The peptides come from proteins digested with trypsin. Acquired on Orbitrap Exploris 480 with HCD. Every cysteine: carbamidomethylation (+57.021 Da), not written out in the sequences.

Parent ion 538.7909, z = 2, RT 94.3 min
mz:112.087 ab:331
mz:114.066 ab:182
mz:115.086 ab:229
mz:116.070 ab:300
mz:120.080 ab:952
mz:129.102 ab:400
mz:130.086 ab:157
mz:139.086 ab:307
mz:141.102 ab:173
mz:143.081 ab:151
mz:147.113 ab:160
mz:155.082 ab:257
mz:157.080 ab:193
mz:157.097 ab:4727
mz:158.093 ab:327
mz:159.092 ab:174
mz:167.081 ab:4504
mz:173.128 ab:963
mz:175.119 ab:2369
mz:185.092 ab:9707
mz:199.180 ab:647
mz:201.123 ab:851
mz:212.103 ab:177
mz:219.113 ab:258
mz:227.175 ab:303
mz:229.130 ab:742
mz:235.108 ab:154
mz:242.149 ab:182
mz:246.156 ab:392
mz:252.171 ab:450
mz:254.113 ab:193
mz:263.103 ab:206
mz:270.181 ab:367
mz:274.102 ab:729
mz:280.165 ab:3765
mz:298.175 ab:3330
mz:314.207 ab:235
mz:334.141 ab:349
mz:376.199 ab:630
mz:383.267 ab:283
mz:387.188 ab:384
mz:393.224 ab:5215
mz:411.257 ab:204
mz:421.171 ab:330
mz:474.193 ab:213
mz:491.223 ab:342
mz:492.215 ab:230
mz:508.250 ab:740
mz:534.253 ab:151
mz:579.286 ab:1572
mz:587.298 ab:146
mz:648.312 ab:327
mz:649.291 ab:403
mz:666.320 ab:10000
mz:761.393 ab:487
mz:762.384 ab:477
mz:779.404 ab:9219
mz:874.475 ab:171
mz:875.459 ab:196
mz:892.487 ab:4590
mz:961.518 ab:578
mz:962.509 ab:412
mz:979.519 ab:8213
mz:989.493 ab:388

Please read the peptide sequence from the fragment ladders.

For the precursor at m/z 538.7909 in charge state 2+, the neutral mass is 1075.567 Da.

Stepping through the y ions from the C-terminus, beginning from water plus a proton (19.018):
y1 175.119: +156.101 = R
y2 246.156: +71.037 = A
y3 393.224: +147.068 = F
y4 508.250: +115.026 = D
y5 579.286: +71.036 = A
y6 666.320: +87.034 = S
y7 779.404: +113.084 = L/I
y8 892.487: +113.083 = L/I
y9 979.519: +87.032 = S
Gap between the last y ion and the whole peptide (MH+): 97.06 = P

b ions in order from the N-terminus, measured from a proton (1.007):
b2 185.092: +184.085 = a gap that fits P + S (order open)
b3 298.175: +113.083 = L/I
b4 411.257: +113.082 = L/I

Answer: the peptide is PSILSADFAR, with calculated mass 1075.566 Da. Telling L from I takes more than these masses.

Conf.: secure
What each peak is: 666.32 is y6+, 185.09 is b2+, 779.40 is y7+, 979.52 is y9+, 393.22 is y3+, 157.10 is a2+, 892.49 is y8+, 167.08 is b2-H2O+, 280.17 is b3-H2O+, 298.18 is b3+, 175.12 is y1+, 579.29 is y5+, 173.13 is internal-SI-CO, 120.08 is F immonium, 201.12 is internal-SI, 229.13 is y2-NH3+, 508.25 is y4+, 274.10 is internal-SAD, 199.18 is internal-IL-CO, 376.20 is y3-NH3+, 761.39 is y7-H2O+, 762.38 is y7-NH3+, 649.29 is y6-NH3+, 246.16 is y2+, 387.19 is internal-LSAD, 270.18 is a3+, 334.14 is internal-ADF, 491.22 is y4-NH3+, 112.09 is R-NH3 immonium, 421.17 is internal-SADF, 648.31 is y6-H2O+, 158.09 is y1-NH3+, 227.18 is internal-IL, 383.27 is a4+, 219.11 is internal-FA, 314.21 is internal-SIL, 263.10 is internal-DF, 411.26 is b4+, 875.46 is y8-NH3+, 874.48 is y8-H2O+, 235.11 is internal-DF-CO